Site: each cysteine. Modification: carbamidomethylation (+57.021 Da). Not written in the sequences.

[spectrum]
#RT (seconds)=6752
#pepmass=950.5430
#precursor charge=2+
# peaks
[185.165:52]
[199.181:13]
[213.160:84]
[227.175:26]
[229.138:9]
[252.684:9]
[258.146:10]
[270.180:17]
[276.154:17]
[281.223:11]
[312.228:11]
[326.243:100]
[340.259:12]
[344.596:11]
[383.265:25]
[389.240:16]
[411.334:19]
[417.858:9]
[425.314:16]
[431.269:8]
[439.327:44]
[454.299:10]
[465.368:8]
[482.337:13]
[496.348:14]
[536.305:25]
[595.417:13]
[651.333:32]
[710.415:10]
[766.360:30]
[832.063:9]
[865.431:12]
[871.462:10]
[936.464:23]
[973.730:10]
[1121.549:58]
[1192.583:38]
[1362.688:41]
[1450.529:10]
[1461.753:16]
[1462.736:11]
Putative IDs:
* VILLVK[+42.0106]AGQAVDDFIEK [0.99]
PTMs: acetylation on K6
Molecular formula: C88H146N20O26
Precursor mass error: -0.1 ppm
Intensity explained: 81%
Backbone bonds with an ion: 13 of 16
Protein's organism: Mus musculus
Observed mass: 1899.071 Da
Annotation: 326.243 -> b3, 213.160 -> b2, 1121.549 -> y10, 185.165 -> a2, 439.327 -> b4, 1362.688 -> y12, 1192.583 -> y11, 651.333 -> y5, 766.360 -> y6, 227.175 -> internal IL, 383.265 -> internal LVK[+42.0106], 536.305 -> y4, 936.464 -> y8, 411.334 -> a4, 270.180 -> internal VK[+42.0106], 276.154 -> y2, 389.240 -> y3, 1461.753 -> y13, 496.348 -> internal LLVK[+42.0106], 199.181 -> internal IL-CO, 865.431 -> y7, 340.259 -> internal ILL, 258.146 -> y2-H2O, 454.299 -> internal LVK[+42.0106]A

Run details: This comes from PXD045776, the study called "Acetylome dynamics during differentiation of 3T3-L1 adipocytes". Organism of origin: Mus musculus. The study follows how protein lysine acetylation changes during differentiation of mouse 3T3-L1 preadipocytes into mature adipocytes. Cells were sampled at the start of differentiation (day 0), an intermediate stage (day 5) and a terminal stage (day 10) in triplicate, and acetylated peptides were enriched and quantified label-free. The sample: strain: 3T3-L1; material: differentiating adipocyte cells; extract: acetyl-lysine peptide immunoaffinity enrichment. The sample was digested using trypsin. Acquired on Q Exactive HF.